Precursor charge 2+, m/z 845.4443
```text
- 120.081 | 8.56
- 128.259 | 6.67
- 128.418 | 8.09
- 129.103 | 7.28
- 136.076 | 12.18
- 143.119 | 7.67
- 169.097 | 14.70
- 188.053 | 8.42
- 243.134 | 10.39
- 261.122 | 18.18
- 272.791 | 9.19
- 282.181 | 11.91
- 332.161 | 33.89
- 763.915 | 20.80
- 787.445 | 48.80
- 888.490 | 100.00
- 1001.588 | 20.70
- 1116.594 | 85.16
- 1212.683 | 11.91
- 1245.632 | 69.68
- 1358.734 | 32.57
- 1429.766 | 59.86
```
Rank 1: YPALEDLTGAAQALTR
Estimated confidence: 99%
Precursor mass error: +0.4 ppm
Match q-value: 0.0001
From protein: procollagen-proline 4-dioxygenase (LOC113497383, A0A7E5VX81)
Location: 127-142
Taxon: Trichoplusia ni
Fragment matches: imm(Y) (136.076) | internal-PA (169.097) | internal-LE (243.134) | b(2) (261.122) | internal-PAL (282.181) | b(3) (332.161) | y(15)^2+ (763.915) | y(8) (787.445) | y(9) (888.490) | y(10) (1001.588) | y(11) (1116.594) | y(12) (1245.632) | y(13) (1358.734) | y(14) (1429.766)

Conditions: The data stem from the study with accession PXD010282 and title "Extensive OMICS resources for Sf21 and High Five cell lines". The study covers Spodoptera frugiperda and Trichoplusia ni. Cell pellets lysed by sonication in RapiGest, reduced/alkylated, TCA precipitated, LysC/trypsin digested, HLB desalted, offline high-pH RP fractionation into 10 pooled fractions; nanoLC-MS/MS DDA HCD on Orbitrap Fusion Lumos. Sample conditions: strain: High Five; material: cells; extract: tryptic peptides, high pH reversed-phase prefractionated; method: MaxQuant Andromeda peak list, HCD FTMS. The proteins underwent trypsin digestion. Fragments with a clear isotope pattern were recalculated as singly charged ions.